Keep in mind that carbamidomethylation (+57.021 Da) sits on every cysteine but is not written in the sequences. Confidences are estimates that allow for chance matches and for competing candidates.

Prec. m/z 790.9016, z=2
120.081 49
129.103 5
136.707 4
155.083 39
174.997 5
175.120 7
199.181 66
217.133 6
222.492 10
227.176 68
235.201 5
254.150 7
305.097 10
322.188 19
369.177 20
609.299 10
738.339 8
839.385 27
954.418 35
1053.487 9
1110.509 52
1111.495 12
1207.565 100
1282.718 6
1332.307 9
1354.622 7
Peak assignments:
* 175.120 = y1 +R
* 322.188 = y2 +F
* 609.299 = y5 +ASE
* 738.339 = y6 +E
* 839.385 = y7 +T
* 954.418 = y8 +D
* 1053.487 = y9 +V
* 1110.509 = y10 +G
* 1207.565 = y11 +P
* 1354.622 = y12 +F
* 227.176 = b2 +IL
* 199.181 = a2
* 155.083 = internal PG
* 254.150 = internal PGV
* 369.177 = internal PGVD
* 120.081 = F immonium
Putative IDs:
1. ILFPGVDTEASEFR - 99%
PTMs: none
Share of listed intensity explained: 88%
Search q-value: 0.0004
From protein: N-acetyltransferase domain-containing protein (SMACR_08145, A0A8S8ZEU4)
Measured neutral mass: 1579.789 Da

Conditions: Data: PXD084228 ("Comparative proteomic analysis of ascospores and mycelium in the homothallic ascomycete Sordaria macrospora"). The sample was prepared from Sordaria macrospora. Sample conditions: genotype: wild type; medium: SWG medium. Enzymatic digestion was performed using trypsin. The instrument in this experiment was Q Exactive HF; ions were fragmented by HCD.